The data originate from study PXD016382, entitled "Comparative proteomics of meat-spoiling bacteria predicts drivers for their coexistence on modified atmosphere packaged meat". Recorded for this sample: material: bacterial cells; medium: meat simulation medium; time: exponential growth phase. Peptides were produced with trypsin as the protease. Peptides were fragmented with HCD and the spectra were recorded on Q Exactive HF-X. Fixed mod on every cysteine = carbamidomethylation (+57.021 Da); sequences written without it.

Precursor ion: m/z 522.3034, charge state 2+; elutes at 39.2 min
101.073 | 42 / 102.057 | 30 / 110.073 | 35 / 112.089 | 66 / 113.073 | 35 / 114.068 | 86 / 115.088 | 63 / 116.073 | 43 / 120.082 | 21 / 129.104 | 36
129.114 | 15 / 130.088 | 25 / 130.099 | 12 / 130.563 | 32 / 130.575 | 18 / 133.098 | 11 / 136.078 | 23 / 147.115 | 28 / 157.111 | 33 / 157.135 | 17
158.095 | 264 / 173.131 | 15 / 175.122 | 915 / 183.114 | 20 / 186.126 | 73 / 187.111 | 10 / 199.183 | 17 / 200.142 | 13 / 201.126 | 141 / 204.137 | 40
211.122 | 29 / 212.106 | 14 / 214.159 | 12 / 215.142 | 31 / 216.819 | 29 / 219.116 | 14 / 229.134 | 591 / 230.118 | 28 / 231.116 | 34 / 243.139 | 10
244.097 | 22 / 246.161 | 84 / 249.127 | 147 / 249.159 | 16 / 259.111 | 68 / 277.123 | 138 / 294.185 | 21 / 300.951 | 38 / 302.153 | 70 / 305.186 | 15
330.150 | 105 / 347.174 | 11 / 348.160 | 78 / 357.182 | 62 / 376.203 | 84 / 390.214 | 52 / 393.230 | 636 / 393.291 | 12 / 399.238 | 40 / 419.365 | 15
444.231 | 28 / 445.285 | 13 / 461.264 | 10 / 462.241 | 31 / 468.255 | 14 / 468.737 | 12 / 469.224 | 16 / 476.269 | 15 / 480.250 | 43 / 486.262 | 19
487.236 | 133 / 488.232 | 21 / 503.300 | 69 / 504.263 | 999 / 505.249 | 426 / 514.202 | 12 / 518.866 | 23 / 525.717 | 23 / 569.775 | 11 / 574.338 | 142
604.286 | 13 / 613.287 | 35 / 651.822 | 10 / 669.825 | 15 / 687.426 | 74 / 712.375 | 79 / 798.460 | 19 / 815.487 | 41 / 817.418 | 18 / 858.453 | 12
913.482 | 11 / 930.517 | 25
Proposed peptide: LDQLAITNR
Estimated confidence: 0.99
Could also be: none found
Modifications: none; Molecular formula: C44H78N14O15; Matched intensity: 28%; Bonds covered: 7 of 8; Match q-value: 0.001; Precursor neutral mass: 1042.592 Da; Stretches of unproven order: T7-N8
Peaks accounted for: 101.073 = immonium Q, 112.089 = immonium R-NH3, 129.114 = immonium R, 157.111 = y1-H2O, 158.095 = y1-NH3, 175.122 = y1, 201.126 = a2, 357.182 = b3, 390.214 = y3, 399.238 = y7-H2O++, 503.300 = y4, 574.338 = y5, 687.426 = y6, 798.460 = y7-NH3, 815.487 = y7, 913.482 = y8-NH3, 930.517 = y8